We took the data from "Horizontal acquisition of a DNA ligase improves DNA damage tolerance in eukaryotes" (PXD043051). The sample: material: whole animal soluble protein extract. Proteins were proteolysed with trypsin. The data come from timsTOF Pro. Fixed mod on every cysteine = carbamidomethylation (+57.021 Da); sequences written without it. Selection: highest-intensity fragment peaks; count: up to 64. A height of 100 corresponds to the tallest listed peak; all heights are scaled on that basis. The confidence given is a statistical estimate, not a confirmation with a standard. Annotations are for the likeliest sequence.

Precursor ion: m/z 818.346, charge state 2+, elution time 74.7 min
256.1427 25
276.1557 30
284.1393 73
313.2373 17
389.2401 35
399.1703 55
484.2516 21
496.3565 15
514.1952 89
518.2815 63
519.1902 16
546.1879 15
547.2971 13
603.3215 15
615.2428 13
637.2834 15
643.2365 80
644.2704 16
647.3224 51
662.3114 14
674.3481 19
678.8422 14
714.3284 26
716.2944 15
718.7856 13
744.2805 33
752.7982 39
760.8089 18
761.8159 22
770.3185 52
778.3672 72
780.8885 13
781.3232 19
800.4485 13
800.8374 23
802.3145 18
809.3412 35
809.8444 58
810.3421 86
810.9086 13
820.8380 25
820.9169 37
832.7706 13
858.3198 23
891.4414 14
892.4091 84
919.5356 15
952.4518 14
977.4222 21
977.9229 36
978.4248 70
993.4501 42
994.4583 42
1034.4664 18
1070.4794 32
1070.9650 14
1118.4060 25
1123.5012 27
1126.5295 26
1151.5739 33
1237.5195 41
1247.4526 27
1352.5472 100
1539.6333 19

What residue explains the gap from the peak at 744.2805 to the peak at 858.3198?
The gap is 114.0393, which matches asparagine (N), residue mass 114.0429.

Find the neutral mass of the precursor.
In daltons, 1634.677, from (m/z − 1.00728) × 2.

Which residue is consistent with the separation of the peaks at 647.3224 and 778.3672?
The difference is 131.0448, which corresponds to methionine (M), residue mass 131.0405.

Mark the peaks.
276.1557: y2, 389.2401: y3, 518.2815: y4, 647.3224: y5, 778.3672: y6, 892.4091: y7, 993.4501: y8, 1237.5195: y10, 1352.5472: y11, 284.1393: b2, 399.1703: b3, 514.1952: b4, 643.2365: b5, 744.2805: b6, 858.3198: b7, 1118.4060: b9, 1247.4526: b10, 760.8089: y12-H2O++, 256.1427: a2, 615.2428: a5, 809.3412: prec-H2O++, 809.8444: prec-NH3++, 810.3421: prec-NH3++ isotope, 994.4583: y8 isotope

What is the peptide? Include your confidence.
PWDDETNMEELEK
ID confidence: 0.99

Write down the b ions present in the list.
b2, b3, b4, b5, b6, b7, b9 and b10.

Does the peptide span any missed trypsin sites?
Zero.